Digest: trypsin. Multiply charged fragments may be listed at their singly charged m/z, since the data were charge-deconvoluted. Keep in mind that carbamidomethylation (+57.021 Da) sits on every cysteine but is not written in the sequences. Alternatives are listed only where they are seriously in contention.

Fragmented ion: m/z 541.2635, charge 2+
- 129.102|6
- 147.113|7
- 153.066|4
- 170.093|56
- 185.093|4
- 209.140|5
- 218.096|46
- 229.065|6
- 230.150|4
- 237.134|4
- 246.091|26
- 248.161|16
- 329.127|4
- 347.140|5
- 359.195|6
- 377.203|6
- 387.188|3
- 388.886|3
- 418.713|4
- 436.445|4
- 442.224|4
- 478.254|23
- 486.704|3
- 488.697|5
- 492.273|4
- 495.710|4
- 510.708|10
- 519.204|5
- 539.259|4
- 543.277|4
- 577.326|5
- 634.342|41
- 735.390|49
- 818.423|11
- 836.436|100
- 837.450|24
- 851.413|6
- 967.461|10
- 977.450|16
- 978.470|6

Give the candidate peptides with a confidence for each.
NMTTGVTETK
Probability correct: 0.99

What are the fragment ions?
{"129.102": "y1-H2O", "147.113": "y1", "218.096": "a2", "229.065": "b2-NH3", "230.150": "y2-H2O", "246.091": "b2", "248.161": "y2", "329.127": "b3-H2O", "347.140": "b3", "359.195": "y3-H2O", "377.203": "y3", "387.188": "int GVTE", "478.254": "y4", "577.326": "y5", "634.342": "y6", "735.390": "y7", "818.423": "y8-H2O", "836.436": "y8"}

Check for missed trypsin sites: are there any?
No missed sites.

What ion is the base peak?
The identity of the m/z 836.436 peak is y8: the last 8 residues (TTGVTETK), charge 1+.

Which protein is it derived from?
Flavin-containing monooxygenase (LOC113494838, A0A7E5VLR0, Trichoplusia ni), residues 137 to 146.